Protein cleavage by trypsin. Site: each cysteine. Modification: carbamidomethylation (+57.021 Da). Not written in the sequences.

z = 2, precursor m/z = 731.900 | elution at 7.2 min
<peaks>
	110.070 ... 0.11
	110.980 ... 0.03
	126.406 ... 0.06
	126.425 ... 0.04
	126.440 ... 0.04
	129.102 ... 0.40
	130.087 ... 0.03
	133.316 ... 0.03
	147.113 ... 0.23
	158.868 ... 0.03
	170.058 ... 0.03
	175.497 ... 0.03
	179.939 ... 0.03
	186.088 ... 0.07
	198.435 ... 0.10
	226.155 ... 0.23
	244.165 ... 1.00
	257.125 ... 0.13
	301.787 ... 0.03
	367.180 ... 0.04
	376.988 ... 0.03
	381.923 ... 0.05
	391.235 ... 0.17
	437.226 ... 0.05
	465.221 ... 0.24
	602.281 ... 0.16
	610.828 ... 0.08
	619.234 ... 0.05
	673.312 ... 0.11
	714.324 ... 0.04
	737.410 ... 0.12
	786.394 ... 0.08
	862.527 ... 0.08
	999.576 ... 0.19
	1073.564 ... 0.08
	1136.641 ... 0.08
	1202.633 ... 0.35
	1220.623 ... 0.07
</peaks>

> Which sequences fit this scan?
NAAAHHAISAKFPK
Estimated confidence: near certain, 99%

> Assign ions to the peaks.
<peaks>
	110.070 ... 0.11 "H immonium"
	110.980 ... 0.03 "unknown"
	126.406 ... 0.06 "unknown"
	126.425 ... 0.04 "unknown"
	126.440 ... 0.04 "unknown"
	129.102 ... 0.40 "y1-H2O"
	130.087 ... 0.03 "y1-NH3"
	133.316 ... 0.03 "unknown"
	147.113 ... 0.23 "y1"
	158.868 ... 0.03 "unknown"
	170.058 ... 0.03 "unknown"
	175.497 ... 0.03 "unknown"
	179.939 ... 0.03 "unknown"
	186.088 ... 0.07 "b2"
	198.435 ... 0.10 "unknown"
	226.155 ... 0.23 "y2-H2O"
	244.165 ... 1.00 "y2"
	257.125 ... 0.13 "b3"
	301.787 ... 0.03 "unknown"
	367.180 ... 0.04 "unknown"
	376.988 ... 0.03 "unknown"
	381.923 ... 0.05 "unknown"
	391.235 ... 0.17 "y3"
	437.226 ... 0.05 "a5"
	465.221 ... 0.24 "b5"
	602.281 ... 0.16 "b6"
	610.828 ... 0.08 "unknown"
	619.234 ... 0.05 "unknown"
	673.312 ... 0.11 "b7"
	714.324 ... 0.04 "unknown"
	737.410 ... 0.12 "unknown"
	786.394 ... 0.08 "unknown"
	862.527 ... 0.08 "unknown"
	999.576 ... 0.19 "unknown"
	1073.564 ... 0.08 "unknown"
	1136.641 ... 0.08 "unknown"
	1202.633 ... 0.35 "unknown"
	1220.623 ... 0.07 "unknown"
</peaks>

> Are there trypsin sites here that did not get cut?
Uncut after K11; total 1.

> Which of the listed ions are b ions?
b2, b3, b5, b6 and b7.